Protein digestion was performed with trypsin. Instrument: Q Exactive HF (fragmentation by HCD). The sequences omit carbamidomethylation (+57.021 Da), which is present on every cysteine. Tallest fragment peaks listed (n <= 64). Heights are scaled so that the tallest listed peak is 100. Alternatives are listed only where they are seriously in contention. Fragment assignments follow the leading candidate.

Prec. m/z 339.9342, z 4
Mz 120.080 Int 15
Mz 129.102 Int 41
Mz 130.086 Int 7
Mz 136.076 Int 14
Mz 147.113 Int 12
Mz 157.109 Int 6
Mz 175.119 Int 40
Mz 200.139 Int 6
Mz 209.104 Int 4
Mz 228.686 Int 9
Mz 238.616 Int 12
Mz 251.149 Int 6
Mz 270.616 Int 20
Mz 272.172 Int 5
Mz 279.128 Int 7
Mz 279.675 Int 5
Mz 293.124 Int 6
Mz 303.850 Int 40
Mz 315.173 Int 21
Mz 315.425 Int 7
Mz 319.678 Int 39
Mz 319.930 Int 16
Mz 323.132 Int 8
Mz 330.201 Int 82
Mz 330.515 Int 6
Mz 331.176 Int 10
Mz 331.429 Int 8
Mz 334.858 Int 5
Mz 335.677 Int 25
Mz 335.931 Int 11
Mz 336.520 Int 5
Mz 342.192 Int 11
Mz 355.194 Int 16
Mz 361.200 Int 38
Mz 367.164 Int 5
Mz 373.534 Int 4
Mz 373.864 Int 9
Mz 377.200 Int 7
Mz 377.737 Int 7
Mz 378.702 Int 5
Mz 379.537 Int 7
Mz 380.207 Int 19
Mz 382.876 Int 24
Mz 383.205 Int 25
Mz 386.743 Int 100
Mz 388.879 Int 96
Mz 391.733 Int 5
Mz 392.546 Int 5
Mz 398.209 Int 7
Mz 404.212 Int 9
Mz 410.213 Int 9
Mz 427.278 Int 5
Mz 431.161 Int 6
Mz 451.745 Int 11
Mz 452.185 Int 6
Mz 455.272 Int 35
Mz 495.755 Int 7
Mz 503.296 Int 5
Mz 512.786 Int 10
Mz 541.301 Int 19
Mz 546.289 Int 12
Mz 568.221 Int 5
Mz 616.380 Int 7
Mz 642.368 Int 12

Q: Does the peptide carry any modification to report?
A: Yes, namely oxidation on M2.

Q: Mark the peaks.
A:
* 175.119 = y1 +R
* 279.675 = y4^2 +NLR
* 330.201 = y5^2 +T
* 386.743 = y6^2 +L
* 455.272 = y7^2 +H
* 303.850 = y7^3
* 512.786 = y8^2 +D
* 342.192 = y8^3
* 541.301 = y9^2 +G
* 361.200 = y9^3
* 410.213 = y10^3 +M[Oxidation]
* 293.124 = b5^2
* 157.109 = y1-H2O
* 427.278 = y3-NH3
* 642.368 = y5-NH3
* 377.737 = y6-H2O^2
* 431.161 = b4-NH3
* 568.221 = b5-NH3
* 335.677 = prec-NH3^4
* 251.149 = internal-HL
* 335.931 = prec-NH3^4+i

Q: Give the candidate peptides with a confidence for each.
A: KM[Oxidation]GDHLTNLRR, probability 0.99